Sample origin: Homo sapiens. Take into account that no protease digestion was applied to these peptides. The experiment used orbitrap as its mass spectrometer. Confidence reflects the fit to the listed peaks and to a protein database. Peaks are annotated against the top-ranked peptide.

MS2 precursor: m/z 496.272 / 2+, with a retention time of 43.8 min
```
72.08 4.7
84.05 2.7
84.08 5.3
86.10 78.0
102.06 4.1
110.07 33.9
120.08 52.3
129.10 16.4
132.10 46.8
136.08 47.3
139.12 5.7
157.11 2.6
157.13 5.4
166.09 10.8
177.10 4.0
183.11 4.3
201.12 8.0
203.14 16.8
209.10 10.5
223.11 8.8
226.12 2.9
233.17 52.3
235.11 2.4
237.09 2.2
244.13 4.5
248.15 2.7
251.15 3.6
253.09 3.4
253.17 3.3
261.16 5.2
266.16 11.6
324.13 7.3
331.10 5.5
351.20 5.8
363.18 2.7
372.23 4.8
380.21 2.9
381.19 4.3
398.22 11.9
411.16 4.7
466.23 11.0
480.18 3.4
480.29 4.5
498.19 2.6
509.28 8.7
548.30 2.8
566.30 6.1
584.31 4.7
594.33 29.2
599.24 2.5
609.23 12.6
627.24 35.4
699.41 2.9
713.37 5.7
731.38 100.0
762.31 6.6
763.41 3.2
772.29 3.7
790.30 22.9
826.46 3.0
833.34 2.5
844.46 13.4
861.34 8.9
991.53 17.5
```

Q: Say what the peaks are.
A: 166.09: y1 +F, 223.11: y2 +G, 351.20: y3 +K, 466.23: y4 +D, 594.33: y5 +K, 731.38: y6 +H, 844.46: y7 +I, 261.16: b2 +FI, 398.22: b3 +H, 826.46: b7, 713.37: y6-H2O, 380.21: b3-H2O, 509.28: b4-NH3, 233.17: a2, 244.13: internal-KD, 251.15: internal-IH, 266.16: internal-HK, 372.23: internal-KDK, 381.19: internal-HKD, 84.08: imm K-NH3, 86.10: imm L/I, 110.07: imm H, 120.08: imm F

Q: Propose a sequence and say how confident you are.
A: FIHKDKGF (confidence 0.99)
Likely interfering peptide: AHDSSEYAI, 2+, precursor 496.72. Ions: 132.10: y1, 203.14: y2, 209.10: b2, 324.13: b3, 411.16: b4, 498.19: b5, 627.24: b6, 790.30: b7, 861.34: b8